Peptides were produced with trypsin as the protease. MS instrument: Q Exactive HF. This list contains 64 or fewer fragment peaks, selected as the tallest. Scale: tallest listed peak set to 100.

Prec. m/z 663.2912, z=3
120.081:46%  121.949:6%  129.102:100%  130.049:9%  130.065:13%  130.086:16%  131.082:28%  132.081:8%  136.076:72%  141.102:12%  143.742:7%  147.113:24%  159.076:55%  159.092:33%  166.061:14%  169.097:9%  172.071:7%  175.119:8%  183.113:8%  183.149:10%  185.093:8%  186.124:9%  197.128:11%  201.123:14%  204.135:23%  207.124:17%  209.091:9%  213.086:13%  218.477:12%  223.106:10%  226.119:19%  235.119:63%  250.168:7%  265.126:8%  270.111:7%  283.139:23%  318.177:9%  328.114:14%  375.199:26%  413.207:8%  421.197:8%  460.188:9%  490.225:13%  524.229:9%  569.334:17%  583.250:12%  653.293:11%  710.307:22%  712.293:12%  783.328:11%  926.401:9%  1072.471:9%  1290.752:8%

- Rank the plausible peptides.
  TGSSYPHWFTNGYDGNGK (near certain, 99%)

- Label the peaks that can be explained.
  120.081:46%[imm F]  121.949:6%[n/a]  129.102:100%[y1-H2O]  130.049:9%[n/a]  130.065:13%[n/a]  130.086:16%[y1-NH3]  131.082:28%[a2]  132.081:8%[n/a]  136.076:72%[imm Y]  141.102:12%[n/a]  143.742:7%[n/a]  147.113:24%[y1]  159.076:55%[b2]  159.092:33%[imm W]  166.061:14%[n/a]  169.097:9%[n/a]  172.071:7%[int NG]  175.119:8%[n/a]  183.113:8%[n/a]  183.149:10%[n/a]  185.093:8%[n/a]  186.124:9%[y2-H2O]  197.128:11%[n/a]  201.123:14%[n/a]  204.135:23%[y2]  207.124:17%[int PH-CO]  209.091:9%[n/a]  213.086:13%[n/a]  218.477:12%[n/a]  223.106:10%[n/a]  226.119:19%[n/a]  235.119:63%[int PH]  250.168:7%[n/a]  265.126:8%[n/a]  270.111:7%[n/a]  283.139:23%[n/a]  318.177:9%[y3]  328.114:14%[n/a]  375.199:26%[y4]  413.207:8%[n/a]  421.197:8%[int PHW]  460.188:9%[n/a]  490.225:13%[y5]  524.229:9%[n/a]  569.334:17%[n/a]  583.250:12%[n/a]  653.293:11%[y6]  710.307:22%[y7]  712.293:12%[n/a]  783.328:11%[n/a]  926.401:9%[n/a]  1072.471:9%[y10]  1290.752:8%[n/a]

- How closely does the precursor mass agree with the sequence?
  The m/z should be 663.2905 in theory, so the error is +1.1 ppm.

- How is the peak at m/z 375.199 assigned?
  The ion at m/z 375.199 is y4, corresponding to the last 4 residues (GNGK), charge 1+.